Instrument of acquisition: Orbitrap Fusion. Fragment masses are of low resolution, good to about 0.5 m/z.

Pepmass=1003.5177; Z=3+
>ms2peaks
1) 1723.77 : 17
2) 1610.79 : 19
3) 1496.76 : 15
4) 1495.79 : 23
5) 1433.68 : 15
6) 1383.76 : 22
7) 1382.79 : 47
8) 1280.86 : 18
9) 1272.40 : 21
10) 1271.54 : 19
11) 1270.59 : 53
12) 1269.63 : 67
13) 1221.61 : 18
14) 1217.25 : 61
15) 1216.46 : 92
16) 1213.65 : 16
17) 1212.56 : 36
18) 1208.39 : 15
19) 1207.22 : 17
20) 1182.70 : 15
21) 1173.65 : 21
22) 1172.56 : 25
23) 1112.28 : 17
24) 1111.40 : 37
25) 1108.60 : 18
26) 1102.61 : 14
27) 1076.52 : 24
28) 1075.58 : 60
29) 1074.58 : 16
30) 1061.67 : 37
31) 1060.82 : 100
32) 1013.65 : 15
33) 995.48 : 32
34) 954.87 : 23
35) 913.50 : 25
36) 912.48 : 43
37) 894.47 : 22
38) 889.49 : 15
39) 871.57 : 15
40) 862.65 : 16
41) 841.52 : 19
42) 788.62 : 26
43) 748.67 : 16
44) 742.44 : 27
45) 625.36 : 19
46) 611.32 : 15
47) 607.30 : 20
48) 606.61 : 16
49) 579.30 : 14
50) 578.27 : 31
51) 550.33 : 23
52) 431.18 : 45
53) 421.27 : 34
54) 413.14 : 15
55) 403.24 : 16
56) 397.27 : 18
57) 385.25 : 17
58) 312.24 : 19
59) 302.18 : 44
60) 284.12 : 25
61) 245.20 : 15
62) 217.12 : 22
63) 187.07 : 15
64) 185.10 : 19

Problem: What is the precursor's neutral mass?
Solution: 3007.531 Da, which is the difference m/z − 1.00728 multiplied by 3.

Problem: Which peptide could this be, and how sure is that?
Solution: FPGFEPLTPWILDLLGHYAVMNNPTR(+10) (confidence 0.99)

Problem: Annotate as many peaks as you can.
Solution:
185.10 y1
217.12 a2
245.20 b2
284.12 b3-H2O
302.18 b3
421.27 y7²⁺ or a4
431.18 b4-H2O
550.33 a5
578.27 b5
579.30 b5 13C
611.32 y5
742.44 y6
748.67 y13²⁺ or b13-H2O²⁺
841.52 y7
862.65 y15²⁺
889.49 b8
894.47 y8-H2O
912.48 y8
913.50 y8 13C
954.87 y25³⁺
1060.82 y18²⁺
1075.58 y9
1076.52 y9 13C
1111.40 y19²⁺
1172.56 b10
1173.65 b10 13C
1207.22 y21-H2O²⁺
1212.56 y10
1213.65 y10 13C
1216.46 y21²⁺
1269.63 y11
1270.59 y11 13C
1280.86 y22²⁺
1382.79 y12 or y24²⁺
1495.79 y13
1496.76 y13 13C
1610.79 y14
1723.77 y15